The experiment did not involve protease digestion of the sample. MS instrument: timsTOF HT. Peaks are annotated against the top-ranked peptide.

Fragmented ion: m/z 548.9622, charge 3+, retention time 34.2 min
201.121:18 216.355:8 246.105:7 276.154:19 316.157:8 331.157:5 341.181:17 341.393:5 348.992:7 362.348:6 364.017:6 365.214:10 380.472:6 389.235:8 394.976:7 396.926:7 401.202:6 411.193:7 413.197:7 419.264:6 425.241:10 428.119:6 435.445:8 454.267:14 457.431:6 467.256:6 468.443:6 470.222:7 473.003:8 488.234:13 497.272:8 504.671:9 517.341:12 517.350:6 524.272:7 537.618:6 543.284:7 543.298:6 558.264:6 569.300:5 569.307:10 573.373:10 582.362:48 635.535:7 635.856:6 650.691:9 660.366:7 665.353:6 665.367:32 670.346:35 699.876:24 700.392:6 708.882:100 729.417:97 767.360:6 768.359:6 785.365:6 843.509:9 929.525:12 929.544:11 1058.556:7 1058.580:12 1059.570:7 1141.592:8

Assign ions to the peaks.
201.121 is a2+ | 276.154 is y2+ | 341.181 is int. PDK | 365.214 is y6++ | 389.235 is y3+ | 401.202 is int. GTLE | 454.267 is int. IPDK | 517.341 is y4+ | 543.284 is parent-NH3+++ | 569.300 is b6-H2O+ | 582.362 is int. PDKLK | 665.367 is y12++ | 699.876 is y13-H2O++ | 708.882 is y13++ | 729.417 is y6+ | 785.365 is b8-H2O+ | 929.525 is y8+ | 1058.580 is y9+

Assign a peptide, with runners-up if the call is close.
DLSGTLESIPDKLKE, secure, 99%

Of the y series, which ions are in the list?
y2, y3, y4, y6, y8, y9, y12 and y13.

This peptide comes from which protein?
Apolipoprotein C-I (Apoc1, P34928), residues 29 to 43.

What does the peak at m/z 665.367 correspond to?
m/z 665.367: y12++, the last 12 residues (GTLESIPDKLKE), charge 2+.

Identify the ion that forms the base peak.
For m/z 708.882, the assignment is y13++: the last 13 residues (SGTLESIPDKLKE), charge 2+.